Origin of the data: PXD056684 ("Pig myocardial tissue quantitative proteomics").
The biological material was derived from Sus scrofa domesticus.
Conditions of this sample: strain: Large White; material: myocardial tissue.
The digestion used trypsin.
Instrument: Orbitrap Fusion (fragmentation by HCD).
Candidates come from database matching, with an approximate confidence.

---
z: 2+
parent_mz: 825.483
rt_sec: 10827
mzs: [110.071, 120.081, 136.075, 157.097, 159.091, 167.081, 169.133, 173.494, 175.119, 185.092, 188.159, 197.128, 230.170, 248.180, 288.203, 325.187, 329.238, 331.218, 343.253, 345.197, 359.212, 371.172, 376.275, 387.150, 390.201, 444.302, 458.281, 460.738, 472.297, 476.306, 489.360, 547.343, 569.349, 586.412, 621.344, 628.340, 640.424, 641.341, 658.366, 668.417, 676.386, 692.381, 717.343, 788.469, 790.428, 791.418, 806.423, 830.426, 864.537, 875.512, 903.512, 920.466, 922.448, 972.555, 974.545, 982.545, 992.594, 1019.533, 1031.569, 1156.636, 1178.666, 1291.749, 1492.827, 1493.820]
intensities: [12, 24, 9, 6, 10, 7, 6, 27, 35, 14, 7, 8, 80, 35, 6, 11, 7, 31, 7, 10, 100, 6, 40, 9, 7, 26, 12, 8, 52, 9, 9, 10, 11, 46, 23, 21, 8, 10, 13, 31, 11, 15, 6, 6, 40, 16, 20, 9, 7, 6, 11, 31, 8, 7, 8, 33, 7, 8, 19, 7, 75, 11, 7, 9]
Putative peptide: [TMT6plex]-EIPVPVQPSWLR
Estimated confidence: 0.99
Next best: n/a
Modified residues: a TMT 6/10/11-plex tag on the N-terminus
Calculated monoisotopic mass: 1648.9504 Da
Intensity explained: 48%
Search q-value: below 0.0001
Protein match: Heat shock protein beta-6 (HSPB6, A0A4X1TIY7)
Protein positions: 2-13
Protein's organism: Sus scrofa
Observed mass: 1648.951 Da
Order taken from the database: P5-V6, P8-W10
Fragment ions: 159.091 [immonium W]; 175.119 [y1]; 230.170 [whole tag]; 288.203 [y2]; 325.187 [internal PVQ]; 331.218 [a1]; 359.212 [b1]; 371.172 [internal PSW]; 444.302 [a2]; 472.297 [b2]; 569.349 [b3]; 640.424 [a4]; 641.341 [y5-NH3]; 658.366 [y5]; 668.417 [b4]; 864.537 [b6]; 982.545 [y8]; 992.594 [b7]; 1178.666 [y10]; 1291.749 [y11]